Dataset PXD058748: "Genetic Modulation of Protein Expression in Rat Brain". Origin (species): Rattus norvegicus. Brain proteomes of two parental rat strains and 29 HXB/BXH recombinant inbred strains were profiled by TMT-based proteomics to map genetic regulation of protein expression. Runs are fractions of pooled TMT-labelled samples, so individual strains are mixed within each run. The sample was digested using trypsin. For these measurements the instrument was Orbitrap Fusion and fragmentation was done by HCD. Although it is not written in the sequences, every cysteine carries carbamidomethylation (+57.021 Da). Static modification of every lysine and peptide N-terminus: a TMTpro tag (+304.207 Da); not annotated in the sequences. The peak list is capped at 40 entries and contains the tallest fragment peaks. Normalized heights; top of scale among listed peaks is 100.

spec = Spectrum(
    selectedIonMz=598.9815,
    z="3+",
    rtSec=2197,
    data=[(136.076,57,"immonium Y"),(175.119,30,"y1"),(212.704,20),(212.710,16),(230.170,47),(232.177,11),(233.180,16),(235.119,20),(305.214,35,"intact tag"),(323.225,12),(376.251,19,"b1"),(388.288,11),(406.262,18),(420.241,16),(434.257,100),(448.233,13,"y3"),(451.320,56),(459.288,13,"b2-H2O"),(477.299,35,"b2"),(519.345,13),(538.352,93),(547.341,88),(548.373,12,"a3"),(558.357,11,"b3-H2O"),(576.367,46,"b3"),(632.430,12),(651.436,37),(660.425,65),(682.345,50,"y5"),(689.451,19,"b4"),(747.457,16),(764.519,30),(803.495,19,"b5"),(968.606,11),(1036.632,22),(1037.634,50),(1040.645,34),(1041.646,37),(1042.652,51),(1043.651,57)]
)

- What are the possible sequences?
  ATVLNYM(ox)PHCIR [secure]